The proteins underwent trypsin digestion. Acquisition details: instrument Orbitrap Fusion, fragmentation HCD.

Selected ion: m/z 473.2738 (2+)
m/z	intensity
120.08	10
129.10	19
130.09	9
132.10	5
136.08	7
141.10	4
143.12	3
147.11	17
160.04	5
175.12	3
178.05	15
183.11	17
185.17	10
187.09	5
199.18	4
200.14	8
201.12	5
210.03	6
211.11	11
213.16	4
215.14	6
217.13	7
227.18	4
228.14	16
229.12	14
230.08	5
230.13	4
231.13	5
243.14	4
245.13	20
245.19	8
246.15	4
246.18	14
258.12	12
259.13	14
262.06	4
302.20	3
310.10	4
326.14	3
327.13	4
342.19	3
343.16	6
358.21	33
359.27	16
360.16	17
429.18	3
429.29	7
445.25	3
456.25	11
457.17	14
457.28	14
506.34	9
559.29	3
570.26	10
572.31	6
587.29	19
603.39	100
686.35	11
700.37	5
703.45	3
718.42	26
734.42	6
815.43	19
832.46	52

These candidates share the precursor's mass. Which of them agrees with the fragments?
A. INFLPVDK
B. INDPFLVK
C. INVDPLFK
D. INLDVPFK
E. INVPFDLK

Choice B (INDPFLVK).

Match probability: 99%
Peak assignments:
| m/z | ion |
|---|---|
| 147.11 | y1 |
| 246.18 | y2 |
| 359.27 | y3 |
| 506.34 | y4 |
| 603.39 | y5 |
| 302.20 | y5(2+) |
| 718.42 | y6 |
| 832.46 | y7 |
| 228.14 | b2 |
| 343.16 | b3 |
| 587.29 | b5 |
| 700.37 | b6 |
| 129.10 | y1-H2O |
| 130.09 | y1-NH3 |
| 815.43 | y7-NH3 |
| 211.11 | b2-NH3 |
| 326.14 | b3-NH3 |
| 570.26 | b5-NH3 |
| 200.14 | a2 |
| 559.29 | a5 |
| 185.17 | internal LV-CO |
| 213.16 | internal LV |
| 217.13 | internal PF-CO |
| 230.08 | internal ND |
| 245.13 | internal PF |
| 327.13 | internal NDP |
| 358.21 | internal PFL |
| 360.16 | internal DPF |
| 457.28 | internal PFLV |
| 120.08 | imm. F |